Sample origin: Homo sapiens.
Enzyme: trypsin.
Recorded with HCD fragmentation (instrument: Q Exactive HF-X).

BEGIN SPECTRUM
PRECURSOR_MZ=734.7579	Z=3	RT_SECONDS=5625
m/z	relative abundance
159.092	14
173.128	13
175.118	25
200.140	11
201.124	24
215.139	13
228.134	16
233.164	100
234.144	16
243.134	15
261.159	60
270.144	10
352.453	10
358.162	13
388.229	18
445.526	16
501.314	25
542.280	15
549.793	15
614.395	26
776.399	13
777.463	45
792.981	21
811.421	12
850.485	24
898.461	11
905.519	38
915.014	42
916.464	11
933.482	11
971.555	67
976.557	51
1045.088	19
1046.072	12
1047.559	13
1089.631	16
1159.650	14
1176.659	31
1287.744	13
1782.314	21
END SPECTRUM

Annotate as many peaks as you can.
- 234.144: y2+ +SK
- 933.482: y8+
- 1159.650: y10+ +LL
- 1287.744: y11+ +K
- 792.981: y14++ +LAI
- 850.485: y15++ +D
- 915.014: y16++ +E
- 971.555: y17++ +I
- 1045.088: y18++ +F
- 261.159: b2+ +LF
- 215.139: y4-NH3++
- 916.464: y8-NH3+
- 976.557: b17-NH3++
- 233.164: a2+
- 243.134: internal-IE
- 358.162: internal-IED

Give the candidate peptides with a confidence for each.
LFIEDLAIKLLDKDELVSK - confident
Looks chimeric with: QVTITGSAASISLAQYLINVR/3 at m/z 735.74, with y1+ 175.118, b2+ 228.134, y3+ 388.229, y4+ 501.314, y5+ 614.395, y6+ 777.463, y7+ 905.519, y9+ 1089.631